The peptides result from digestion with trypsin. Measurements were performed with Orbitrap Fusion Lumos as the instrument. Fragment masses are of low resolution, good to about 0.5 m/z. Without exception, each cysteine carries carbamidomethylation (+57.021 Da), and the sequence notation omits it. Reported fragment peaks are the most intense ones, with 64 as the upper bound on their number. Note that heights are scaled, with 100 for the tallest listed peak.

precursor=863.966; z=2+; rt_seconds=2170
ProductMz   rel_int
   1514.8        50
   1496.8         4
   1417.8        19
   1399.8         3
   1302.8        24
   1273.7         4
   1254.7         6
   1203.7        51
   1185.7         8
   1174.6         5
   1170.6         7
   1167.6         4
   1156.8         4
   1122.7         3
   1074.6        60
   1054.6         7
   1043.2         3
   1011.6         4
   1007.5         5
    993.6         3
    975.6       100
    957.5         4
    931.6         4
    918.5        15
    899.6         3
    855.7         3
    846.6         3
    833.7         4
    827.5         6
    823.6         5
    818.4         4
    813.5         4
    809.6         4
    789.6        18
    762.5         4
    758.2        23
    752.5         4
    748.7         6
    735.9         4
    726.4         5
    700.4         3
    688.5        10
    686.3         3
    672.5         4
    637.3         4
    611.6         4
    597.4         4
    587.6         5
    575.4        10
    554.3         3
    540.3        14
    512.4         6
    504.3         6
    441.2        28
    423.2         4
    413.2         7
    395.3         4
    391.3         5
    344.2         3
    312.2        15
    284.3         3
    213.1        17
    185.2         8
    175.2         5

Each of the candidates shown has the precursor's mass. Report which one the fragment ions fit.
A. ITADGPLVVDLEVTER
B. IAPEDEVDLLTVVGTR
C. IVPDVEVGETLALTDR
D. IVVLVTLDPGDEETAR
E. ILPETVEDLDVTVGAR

C. Count the b and y ions that match: 2 for A, 2 for B, 17 for C, 9 for D and 4 for E.

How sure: near certain, 99%
Annotation: y1 +R (175.2), y3 +TD (391.3), y4 +L (504.3), y5 +A (575.4), y6 +L (688.5), y7 +T (789.6), y8 +E (918.5), y9 +G (975.6), y10 +V (1074.6), y11 +E (1203.7), y12 +V (1302.8), y13 +D (1417.8), y14 +P (1514.8), y14^2 (758.2), b2 +IV (213.1), b7 (752.5), b8 +G (809.6), y9-H2O (957.5), y11-H2O (1185.7), y13-H2O (1399.8), y14-H2O (1496.8), a2 (185.2), a10 (1011.6)